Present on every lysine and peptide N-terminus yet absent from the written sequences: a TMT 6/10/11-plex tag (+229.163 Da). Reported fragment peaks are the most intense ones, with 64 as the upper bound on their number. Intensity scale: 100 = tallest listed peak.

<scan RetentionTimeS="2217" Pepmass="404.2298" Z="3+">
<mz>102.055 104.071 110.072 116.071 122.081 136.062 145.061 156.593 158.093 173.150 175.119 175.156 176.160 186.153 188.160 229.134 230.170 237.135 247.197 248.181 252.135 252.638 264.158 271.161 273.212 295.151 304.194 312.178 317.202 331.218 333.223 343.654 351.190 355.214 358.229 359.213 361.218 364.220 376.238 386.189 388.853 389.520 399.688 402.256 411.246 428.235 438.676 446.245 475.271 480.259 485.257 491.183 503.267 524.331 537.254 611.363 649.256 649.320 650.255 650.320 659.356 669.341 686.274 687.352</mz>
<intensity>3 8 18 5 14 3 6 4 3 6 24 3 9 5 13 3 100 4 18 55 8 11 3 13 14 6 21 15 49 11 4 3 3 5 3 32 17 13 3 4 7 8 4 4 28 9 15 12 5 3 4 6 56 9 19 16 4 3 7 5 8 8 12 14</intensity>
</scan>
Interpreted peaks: y1 +R (175.119), y2 +H (312.178), y2++ (156.593), y3 +V (411.246), y4 +I (524.331), y5 +S (611.363), b1 +E (359.213), b2 +S (446.245), b3 +G (503.267), b5 +PS (687.352), y1-NH3 (158.093), y2-NH3 (295.151), b2-H2O (428.235), b3-H2O (485.257), b5-H2O (669.341), a1 (331.218), a3 (475.271), a5 (659.356), imm(E) (102.055), imm(H) (110.072), whole tag (230.170)
Potential peptides:
1. ESGPSIVHR: very high
Monoisotopic mass: 1209.6669 Da; Bond coverage: 8 of 8; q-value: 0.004; Observed mass: 1209.668 Da; Residues the ladder does not order: none

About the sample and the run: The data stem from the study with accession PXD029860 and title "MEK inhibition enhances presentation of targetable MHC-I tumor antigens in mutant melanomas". Organism of origin: Homo sapiens. Sample details: strain: SK-MEL-5; material: melanoma cells. The enzyme used for digestion was trypsin. MS/MS on Orbitrap Exploris 480, fragmentation by HCD.